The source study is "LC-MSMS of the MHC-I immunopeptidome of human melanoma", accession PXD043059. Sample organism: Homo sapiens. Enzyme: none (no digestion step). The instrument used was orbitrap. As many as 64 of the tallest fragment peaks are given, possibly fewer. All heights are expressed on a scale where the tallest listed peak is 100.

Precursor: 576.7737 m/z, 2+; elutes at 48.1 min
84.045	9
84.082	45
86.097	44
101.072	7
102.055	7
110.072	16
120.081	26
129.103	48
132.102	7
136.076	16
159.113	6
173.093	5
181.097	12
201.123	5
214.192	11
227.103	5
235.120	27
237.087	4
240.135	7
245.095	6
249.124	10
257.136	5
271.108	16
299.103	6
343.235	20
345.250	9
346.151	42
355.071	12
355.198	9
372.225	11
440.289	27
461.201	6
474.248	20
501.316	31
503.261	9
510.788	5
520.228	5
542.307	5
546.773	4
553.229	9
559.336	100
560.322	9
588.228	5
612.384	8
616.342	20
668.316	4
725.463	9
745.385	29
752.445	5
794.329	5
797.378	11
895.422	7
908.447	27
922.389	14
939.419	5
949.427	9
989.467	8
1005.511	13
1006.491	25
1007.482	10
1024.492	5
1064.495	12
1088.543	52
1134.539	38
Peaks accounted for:
y4: 501.316
y5: 616.342
y6: 745.385
y7: 908.447
y8: 1005.511
y8++: 503.261
b2: 245.095
b2-CH4SO: 181.097
b5-CH4SO: 588.228
imm. E-H2O: 84.045
imm. L/I: 86.097
imm. E: 102.055
imm. Y: 136.076
Possible identities: {"M[Oxidation]PYEDIRNV": 0.99}
PTMs: oxidation on M1; Elemental formula: C49H77N13O17S; Calculated mass: 1151.5281 Da; Intensity explained: 23%; Bond coverage: 5 of 8; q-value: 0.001; Protein match: Protein diaphanous homolog 2 (DIAPH2, O60879); Protein positions: 726-734; Taxon: Homo sapiens; Residues whose order the peaks leave open: I6-V9